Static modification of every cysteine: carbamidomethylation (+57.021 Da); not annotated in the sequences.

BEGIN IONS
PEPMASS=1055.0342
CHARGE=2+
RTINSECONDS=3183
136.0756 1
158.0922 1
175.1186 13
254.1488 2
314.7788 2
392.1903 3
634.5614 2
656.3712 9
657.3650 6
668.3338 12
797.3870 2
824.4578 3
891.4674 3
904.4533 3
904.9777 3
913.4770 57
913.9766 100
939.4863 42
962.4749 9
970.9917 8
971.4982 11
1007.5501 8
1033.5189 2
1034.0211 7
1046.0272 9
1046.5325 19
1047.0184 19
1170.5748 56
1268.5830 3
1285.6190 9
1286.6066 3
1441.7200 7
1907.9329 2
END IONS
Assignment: APDGTLIRDPYIETSAYAR [90%]
Mods: none
Chemical formula: C93H145N25O31
Calculated mass: 2108.0538 Da
Mass error: +0.0 ppm
Backbone bonds with an ion: 7 of 18
Source protein: DNA-directed RNA polymerase subunit beta' (rpoC, P9WGY7)
Protein positions: 905-923
Species: Mycobacterium tuberculosis
Observed mass: 2108.054 Da
Stretches of unproven order: A1-P2, G4-R8, P10-I12, T14-A18
Peak identities: 175.12 -> y1, 668.33 -> y6, 797.39 -> y7, 1170.57 -> y10, 1285.62 -> y11, 913.48 -> y16²⁺, 970.99 -> y17²⁺, 824.46 -> b8, 939.49 -> b9, 1441.72 -> b13, 158.09 -> y1-NH3, 392.19 -> y3-NH3, 1268.58 -> y11-NH3, 904.45 -> y16-H2O²⁺, 904.98 -> y16-NH3²⁺, 962.47 -> y17-NH3²⁺, 1046.03 -> p-H2O²⁺, 1046.53 -> p-NH3²⁺, 136.08 -> immonium Y, 913.98 -> y16²⁺ isotope, 971.50 -> y17²⁺ isotope, 1047.02 -> p-NH3²⁺ isotope, 1286.61 -> y11 isotope

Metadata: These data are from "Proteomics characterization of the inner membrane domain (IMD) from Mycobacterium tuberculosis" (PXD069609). Derived from Mycobacterium tuberculosis TBR27. Recorded for this sample: material: inner membrane domain fraction; medium: Middlebrook 7H9 with OADC. Enzymatic digestion was performed using trypsin. The experiment used Q Exactive as its mass spectrometer.